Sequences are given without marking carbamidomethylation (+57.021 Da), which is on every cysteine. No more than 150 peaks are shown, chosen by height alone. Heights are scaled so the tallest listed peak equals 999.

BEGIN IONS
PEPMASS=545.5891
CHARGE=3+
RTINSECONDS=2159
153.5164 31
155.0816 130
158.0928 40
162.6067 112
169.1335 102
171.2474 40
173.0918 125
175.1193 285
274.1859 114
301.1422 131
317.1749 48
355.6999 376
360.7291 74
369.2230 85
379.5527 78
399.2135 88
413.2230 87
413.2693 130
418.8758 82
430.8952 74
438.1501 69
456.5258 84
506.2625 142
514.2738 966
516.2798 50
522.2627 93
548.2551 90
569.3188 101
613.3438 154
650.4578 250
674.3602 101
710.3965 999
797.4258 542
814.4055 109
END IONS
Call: ATANS(ph)VDVSPVTTHR, very likely, 95% / AT(ph)ANSVDVSPVTTHR, long shot, 5%
The peaks do not settle the modification site.
Molecular formula: C64H108N21O27P
Calculated monoisotopic mass: 1633.7461 Da
Intensity explained: 66%
Backbone bonds with an ion: 8 of 14
Source protein: Drebrin (dbn1, A0A6P6IUM6)
Peak assignments, taking the likeliest candidate: 710.3965 [y6], 514.2738 [y4], 797.4258 [y7], 355.6999 [y6++], 175.1193 [y1], 613.3438 [y5], 506.2625 [y9++], 155.0816 [b2-H2O], 173.0918 [b2], 399.2135 [y7++], 413.2230 [y3], 158.0928 [y1-NH3]

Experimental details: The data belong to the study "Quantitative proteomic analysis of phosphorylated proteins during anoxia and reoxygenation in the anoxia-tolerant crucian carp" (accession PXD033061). Derived from Carassius carassius. The digest was prepared with trypsin. Measured on Q Exactive.